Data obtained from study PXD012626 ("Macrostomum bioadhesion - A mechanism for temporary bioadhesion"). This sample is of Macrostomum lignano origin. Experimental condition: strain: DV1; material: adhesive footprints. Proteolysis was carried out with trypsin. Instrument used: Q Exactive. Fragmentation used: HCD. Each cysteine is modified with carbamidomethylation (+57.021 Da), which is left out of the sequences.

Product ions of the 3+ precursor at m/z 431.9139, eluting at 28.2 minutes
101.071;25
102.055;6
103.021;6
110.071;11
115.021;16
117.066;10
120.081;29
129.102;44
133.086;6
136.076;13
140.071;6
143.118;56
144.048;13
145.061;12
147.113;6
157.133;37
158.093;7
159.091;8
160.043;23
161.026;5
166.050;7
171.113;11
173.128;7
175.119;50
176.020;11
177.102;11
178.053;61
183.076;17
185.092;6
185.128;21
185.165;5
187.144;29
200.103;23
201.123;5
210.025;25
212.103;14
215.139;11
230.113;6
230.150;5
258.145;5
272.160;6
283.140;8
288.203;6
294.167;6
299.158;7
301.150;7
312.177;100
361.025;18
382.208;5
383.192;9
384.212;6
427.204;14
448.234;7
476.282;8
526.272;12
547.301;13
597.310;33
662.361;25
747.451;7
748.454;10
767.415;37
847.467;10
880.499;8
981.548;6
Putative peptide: LAQTIGIAVDHR
Assignment confidence: 99%
Other contenders: none
Monoisotopic mass: 1292.7201 Da | Cleavages seen: 9 of 11 | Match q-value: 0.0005 | Residues the ladder does not order: L1-A2, G6-I7
Peak identities: {"101.071": "immonium Q", "110.071": "immonium H", "157.133": "a2", "158.093": "y1-17", "175.119": "y1", "185.128": "b2", "272.160": "internal-TIG", "283.140": "internal-AQT-18", "294.167": "y2-18", "299.158": "y5(2+)", "301.150": "internal-AQT", "312.177": "y2", "384.212": "y7(2+)", "427.204": "y3", "526.272": "y4", "597.310": "y5", "767.415": "y7", "880.499": "y8", "981.548": "y9"}